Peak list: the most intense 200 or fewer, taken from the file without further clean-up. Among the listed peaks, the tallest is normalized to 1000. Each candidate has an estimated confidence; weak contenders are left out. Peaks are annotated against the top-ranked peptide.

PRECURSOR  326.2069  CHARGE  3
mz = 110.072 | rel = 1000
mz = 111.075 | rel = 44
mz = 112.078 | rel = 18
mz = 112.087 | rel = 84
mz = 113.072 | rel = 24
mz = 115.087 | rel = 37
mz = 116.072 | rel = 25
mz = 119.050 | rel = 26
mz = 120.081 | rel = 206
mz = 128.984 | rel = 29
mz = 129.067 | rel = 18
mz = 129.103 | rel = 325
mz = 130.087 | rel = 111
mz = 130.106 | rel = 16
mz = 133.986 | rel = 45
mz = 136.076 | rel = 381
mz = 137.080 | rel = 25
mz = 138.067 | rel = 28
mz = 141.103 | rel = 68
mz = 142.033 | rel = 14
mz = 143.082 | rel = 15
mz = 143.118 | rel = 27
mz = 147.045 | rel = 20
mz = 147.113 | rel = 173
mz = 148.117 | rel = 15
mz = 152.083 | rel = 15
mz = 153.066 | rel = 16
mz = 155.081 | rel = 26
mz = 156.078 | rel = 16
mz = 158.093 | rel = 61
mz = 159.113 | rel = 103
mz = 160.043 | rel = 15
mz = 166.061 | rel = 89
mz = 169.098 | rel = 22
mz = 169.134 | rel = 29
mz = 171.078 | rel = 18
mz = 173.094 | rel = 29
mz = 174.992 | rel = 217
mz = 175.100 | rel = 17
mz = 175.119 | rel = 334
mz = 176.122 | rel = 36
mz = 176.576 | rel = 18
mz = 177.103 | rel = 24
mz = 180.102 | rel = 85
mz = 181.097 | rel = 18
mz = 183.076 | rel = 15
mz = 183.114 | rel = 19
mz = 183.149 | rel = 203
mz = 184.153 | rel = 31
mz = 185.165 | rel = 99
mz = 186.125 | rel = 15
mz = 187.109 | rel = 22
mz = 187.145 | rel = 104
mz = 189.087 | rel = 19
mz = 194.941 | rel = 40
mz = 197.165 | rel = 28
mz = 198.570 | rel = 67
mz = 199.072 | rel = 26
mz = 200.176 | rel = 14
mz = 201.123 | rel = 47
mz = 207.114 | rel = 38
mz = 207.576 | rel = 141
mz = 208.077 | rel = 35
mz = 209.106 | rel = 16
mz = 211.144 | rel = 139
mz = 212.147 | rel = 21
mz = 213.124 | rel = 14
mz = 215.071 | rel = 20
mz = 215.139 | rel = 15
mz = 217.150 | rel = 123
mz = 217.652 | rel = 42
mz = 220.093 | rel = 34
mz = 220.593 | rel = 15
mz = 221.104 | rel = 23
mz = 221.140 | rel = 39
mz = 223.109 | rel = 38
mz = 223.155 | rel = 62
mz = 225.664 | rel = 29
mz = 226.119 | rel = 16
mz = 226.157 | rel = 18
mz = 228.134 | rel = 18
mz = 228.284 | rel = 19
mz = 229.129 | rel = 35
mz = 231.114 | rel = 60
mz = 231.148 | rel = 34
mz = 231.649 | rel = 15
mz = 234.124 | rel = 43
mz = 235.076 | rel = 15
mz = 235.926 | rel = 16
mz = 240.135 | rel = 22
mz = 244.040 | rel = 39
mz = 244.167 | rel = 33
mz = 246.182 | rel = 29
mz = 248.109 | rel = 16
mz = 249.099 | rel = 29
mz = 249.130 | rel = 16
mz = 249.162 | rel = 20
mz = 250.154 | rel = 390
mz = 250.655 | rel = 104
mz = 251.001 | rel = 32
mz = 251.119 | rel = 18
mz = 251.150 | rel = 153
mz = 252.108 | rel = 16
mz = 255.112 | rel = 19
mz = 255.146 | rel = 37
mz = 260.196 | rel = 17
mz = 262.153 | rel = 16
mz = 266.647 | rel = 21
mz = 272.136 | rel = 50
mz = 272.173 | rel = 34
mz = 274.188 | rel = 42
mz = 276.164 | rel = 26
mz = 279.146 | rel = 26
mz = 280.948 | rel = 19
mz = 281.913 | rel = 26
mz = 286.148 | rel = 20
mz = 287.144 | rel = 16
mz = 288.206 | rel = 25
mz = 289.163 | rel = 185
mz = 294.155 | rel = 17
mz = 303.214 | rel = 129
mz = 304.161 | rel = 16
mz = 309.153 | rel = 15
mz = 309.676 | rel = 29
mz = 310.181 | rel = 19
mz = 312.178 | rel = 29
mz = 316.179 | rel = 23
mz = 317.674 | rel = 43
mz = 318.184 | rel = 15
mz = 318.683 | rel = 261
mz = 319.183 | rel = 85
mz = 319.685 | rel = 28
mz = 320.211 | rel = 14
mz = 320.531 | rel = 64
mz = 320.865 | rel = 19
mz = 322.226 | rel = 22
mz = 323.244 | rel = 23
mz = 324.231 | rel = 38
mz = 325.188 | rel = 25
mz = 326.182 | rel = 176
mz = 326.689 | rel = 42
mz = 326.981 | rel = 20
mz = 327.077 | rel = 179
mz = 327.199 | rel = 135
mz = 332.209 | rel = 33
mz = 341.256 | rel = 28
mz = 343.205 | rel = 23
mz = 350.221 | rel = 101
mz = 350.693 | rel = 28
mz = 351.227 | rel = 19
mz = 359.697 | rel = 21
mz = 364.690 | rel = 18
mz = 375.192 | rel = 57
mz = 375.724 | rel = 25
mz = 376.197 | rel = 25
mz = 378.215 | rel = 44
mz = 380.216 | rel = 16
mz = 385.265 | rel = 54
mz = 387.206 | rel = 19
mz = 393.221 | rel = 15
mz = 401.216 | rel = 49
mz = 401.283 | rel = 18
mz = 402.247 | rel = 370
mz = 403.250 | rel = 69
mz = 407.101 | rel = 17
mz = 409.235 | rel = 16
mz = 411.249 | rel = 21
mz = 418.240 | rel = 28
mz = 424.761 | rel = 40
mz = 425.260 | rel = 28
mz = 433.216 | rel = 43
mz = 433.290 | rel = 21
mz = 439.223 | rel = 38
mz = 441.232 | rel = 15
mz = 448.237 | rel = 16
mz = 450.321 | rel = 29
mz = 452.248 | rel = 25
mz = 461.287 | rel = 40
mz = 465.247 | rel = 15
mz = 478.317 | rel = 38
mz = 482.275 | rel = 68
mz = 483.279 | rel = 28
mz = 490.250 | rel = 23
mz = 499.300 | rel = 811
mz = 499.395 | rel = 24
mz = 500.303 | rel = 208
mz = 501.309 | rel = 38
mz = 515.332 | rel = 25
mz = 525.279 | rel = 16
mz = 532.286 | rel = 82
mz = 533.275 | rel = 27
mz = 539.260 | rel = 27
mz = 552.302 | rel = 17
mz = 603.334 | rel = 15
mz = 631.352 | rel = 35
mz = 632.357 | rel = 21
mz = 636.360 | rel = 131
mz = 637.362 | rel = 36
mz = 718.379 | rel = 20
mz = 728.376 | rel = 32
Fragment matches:
110.072,Imm-H
499.300,y4
250.154,y4(2+)
402.247,y3
175.119,y1
318.683,y5(2+)
500.303,y4+i
289.163,y2
251.150,int. IH
211.144,b2-NH3
636.360,y5
250.655,y4(2+)+i
350.221,int. VIH
319.183,y5(2+)+i
112.087,Imm-R-NH3
403.250,y3+i
482.275,y4-NH3
320.531,precursor-NH3(3+)
223.155,int. IH-CO
158.093,y1-NH3
272.136,y2-NH3
111.075,Imm-H+i
424.761,y7(2+)
461.287,b4-NH3
501.309,y4+2i
478.317,b4
324.231,b3-NH3
176.122,y1+i
637.362,y5+i
231.148,b4-NH3(2+)
450.321,a4
483.279,y4-NH3+i
425.260,y7(2+)+i
341.256,b3
319.685,y5(2+)+2i
325.188,int. PLN
323.244,b3-H2O
212.147,b2-NH3+i
320.865,precursor-NH3(3+)+i
351.227,int. VIH+i
228.134,int. LN
231.649,b4-NH3(2+)+i
200.176,a2
Peptide: KVIHPLNR
Est. probability: 0.99
Formula: C44H77N15O10 | Monoisotopic mass: 975.5978 Da | Precursor mass error: +1.1 ppm | Intensity explained: 45% | Backbone bonds with an ion: 6 of 7 | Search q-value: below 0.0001 | Protein: Aminopeptidase N-11 (101737010, I3VR82) | Taxon: Bombyx mori | Observed mass: 975.599 Da

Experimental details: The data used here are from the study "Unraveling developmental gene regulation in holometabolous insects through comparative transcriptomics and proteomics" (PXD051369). Material from Bombyx mori was analysed. Sample details: material: whole animal; time: pupa, day 3 post-pupation; stage: pupa. Proteolytic enzyme: trypsin. The instrument in this experiment was Orbitrap Exploris 480; ions were fragmented by HCD.